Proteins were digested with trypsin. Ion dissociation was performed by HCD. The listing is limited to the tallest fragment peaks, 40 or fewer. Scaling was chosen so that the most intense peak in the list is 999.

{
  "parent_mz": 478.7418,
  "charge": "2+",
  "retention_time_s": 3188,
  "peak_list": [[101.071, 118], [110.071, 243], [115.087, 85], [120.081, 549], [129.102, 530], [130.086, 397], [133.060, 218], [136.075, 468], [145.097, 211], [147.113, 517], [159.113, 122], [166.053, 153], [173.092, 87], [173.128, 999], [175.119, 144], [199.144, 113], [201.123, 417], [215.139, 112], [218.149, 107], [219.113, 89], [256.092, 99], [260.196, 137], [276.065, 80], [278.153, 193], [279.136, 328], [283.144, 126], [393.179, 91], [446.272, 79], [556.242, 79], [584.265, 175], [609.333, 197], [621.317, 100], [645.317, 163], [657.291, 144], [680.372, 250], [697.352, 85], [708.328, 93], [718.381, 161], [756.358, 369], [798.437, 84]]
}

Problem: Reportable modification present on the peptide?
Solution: No modifications to list.

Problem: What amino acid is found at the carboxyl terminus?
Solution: K = lysine.

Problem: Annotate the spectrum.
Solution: {"y1": 147.11, "y2": 278.15, "y3": 393.18, "y4": 556.24, "y5": 657.29, "y6": 756.36, "b2": 201.12, "y1-18": 129.10, "y1-17": 130.09, "a2": 173.13, "int VV": 199.14, "imm(Y)": 136.08}

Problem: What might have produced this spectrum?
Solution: TVVTYDMK
Confidence: 99%

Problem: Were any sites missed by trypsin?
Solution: Count: 0.

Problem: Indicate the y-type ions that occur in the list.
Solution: y1, y2, y3, y4, y5 and y6.

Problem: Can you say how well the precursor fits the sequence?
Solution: A theoretical m/z of 478.7415 puts the error at +0.6 ppm.